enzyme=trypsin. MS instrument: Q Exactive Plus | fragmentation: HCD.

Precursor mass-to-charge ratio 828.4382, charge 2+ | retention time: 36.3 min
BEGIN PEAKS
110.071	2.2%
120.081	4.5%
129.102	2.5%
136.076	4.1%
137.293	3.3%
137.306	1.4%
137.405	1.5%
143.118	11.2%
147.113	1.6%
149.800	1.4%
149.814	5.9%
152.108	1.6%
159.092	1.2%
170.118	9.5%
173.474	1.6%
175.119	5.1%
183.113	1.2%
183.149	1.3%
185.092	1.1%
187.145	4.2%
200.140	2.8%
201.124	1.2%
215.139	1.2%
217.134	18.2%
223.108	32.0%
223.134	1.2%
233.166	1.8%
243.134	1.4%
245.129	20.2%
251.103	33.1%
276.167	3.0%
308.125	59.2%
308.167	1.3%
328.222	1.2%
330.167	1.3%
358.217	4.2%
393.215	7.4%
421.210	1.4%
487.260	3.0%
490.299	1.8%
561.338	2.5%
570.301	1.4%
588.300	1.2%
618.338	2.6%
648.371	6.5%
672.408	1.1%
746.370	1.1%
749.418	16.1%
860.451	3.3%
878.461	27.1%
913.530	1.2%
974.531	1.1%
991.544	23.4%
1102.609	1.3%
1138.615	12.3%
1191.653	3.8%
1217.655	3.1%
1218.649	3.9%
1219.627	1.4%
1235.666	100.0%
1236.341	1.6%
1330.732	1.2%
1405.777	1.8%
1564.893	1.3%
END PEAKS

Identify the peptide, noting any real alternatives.
SYGIPFIETSAK(hib)TR [0.90]

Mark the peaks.
Imm-F (120.08) | Imm-Y (136.08) | y1 (175.12) | int. IE-CO (215.14) | int. PF-CO (217.13) | a2 (223.11) | int. IE (243.13) | int. PF (245.13) | b2 (251.10) | y2 (276.17) | b3 (308.13) | int. IPF (358.22) | a4 (393.22) | b4 (421.21) | int. PFIE (487.26) | y3 (490.30) | y4 (561.34) | y10++ (618.34) | y5 (648.37) | y6 (749.42) | y7-H2O (860.45) | y7 (878.46) | y8 (991.54) | y9 (1138.62) | y10-H2O (1217.66) | y10-NH3 (1218.65) | y10 (1235.67) | y11-H2O (1330.73) | y12 (1405.78)

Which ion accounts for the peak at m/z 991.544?
Identity of m/z 991.544: y8 - the last 8 residues (IETSAKTR), charge 1+.

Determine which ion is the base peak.
Ion y10 is the peak at m/z 1235.666: the last 10 residues (PFIETSAKTR), charge 1+.

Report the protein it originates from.
GTPase KRas (Kras, P32883), residues 136 to 149; the same sequence is also encoded elsewhere (other genes: 1).

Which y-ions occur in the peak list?
y1, y2, y3, y4, y5, y6, y7, y8, y9, y10 and y12.